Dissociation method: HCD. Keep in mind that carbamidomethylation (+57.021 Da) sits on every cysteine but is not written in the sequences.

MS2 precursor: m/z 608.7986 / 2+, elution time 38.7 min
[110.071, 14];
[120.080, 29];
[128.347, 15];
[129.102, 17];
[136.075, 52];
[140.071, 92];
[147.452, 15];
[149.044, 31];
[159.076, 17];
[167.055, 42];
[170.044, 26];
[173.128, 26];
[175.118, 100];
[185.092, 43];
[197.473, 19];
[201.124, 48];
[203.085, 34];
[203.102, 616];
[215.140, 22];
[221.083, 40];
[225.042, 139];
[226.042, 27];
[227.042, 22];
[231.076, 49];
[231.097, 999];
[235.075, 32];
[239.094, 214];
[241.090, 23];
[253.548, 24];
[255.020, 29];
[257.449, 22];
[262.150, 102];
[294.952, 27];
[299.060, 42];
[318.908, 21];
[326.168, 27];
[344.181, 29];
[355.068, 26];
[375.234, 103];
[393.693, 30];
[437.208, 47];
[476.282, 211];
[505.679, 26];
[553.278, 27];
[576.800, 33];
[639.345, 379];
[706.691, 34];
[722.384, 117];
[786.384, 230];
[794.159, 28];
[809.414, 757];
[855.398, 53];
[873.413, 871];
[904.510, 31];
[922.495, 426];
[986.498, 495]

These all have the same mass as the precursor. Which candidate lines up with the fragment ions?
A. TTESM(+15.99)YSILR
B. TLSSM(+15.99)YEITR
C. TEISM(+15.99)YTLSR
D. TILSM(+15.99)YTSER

Option C: TEISM(+15.99)YTLSR. Matched b and y ions: 2 for A, 2 for B, 12 for C and 2 for D.

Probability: 0.99
Matched peaks:
- 231.097: b2
- 873.413: y7
- 809.414: y7-CH4SO
- 203.102: a2
- 986.498: y8
- 922.495: y8-CH4SO
- 639.345: y5
- 786.384: y6
- 476.282: y4
- 722.384: y6-CH4SO
- 375.234: y3
- 262.150: y2
- 175.118: y1
- 855.398: y7-H2O
- 136.075: imm. Y
- 201.124: internal IS
- 437.208: y7²⁺
- 576.800: precursor-CH4SO²⁺
- 235.075: internal SM(+15.99)
- 393.693: y6²⁺
- 344.181: b3
- 326.168: b3-H2O
- 173.128: internal IS-CO
- 215.140: internal TL